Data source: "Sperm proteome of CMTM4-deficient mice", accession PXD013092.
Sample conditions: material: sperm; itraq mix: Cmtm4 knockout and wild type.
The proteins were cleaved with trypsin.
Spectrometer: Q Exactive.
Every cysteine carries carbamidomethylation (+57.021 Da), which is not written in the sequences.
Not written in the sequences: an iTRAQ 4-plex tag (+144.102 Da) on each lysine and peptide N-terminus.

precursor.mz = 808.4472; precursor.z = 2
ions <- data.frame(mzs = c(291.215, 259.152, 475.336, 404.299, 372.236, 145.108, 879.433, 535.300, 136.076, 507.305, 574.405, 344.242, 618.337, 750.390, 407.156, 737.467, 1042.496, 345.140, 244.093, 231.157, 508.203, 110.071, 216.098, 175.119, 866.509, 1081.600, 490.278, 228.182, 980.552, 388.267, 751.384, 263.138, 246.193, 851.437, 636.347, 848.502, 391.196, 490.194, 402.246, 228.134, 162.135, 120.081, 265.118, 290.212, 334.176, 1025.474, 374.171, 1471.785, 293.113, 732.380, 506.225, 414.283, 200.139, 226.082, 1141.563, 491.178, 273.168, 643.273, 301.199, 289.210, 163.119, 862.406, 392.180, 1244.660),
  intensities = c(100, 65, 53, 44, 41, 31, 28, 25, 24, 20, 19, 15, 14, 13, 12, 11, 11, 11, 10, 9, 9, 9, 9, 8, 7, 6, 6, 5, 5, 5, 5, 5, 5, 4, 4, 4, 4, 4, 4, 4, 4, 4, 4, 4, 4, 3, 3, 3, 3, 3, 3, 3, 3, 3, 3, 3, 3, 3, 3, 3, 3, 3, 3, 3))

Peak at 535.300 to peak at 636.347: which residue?
Observed difference: 101.047. Matching residue: threonine (T). Residue mass: 101.048.

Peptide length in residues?
11 residues long.

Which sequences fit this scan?
NLYTNEYVAIK [almost certain]

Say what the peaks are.
291.22 = y1; 404.30 = y2; 475.34 = y3; 574.41 = y4; 737.47 = y5; 866.51 = y6; 980.55 = y7; 1081.60 = y8; 1244.66 = y9; 259.15 = b1; 372.24 = b2; 535.30 = b3; 636.35 = b4; 750.39 = b5; 879.43 = b6; 1042.50 = b7; 1141.56 = b8; 848.50 = y6-18; 618.34 = b4-18; 732.38 = b5-18; 862.41 = b6-17; 1025.47 = b7-17; 231.16 = a1; 344.24 = a2; 507.31 = a3; 851.44 = a6; 216.10 = int. TN; 226.08 = int. NE-18; 244.09 = int. NE; 263.14 = int. YV; 265.12 = int. YT; 293.11 = int. EY; 334.18 = int. YVA; 345.14 = int. TNE; 374.17 = int. EYV-18; 392.18 = int. EYV; 407.16 = int. NEY; 506.23 = int. NEYV; 508.20 = int. YTNE; 136.08 = imm(Y); 145.11 = tag ion

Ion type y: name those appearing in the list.
y1, y2, y3, y4, y5, y6, y7, y8 and y9.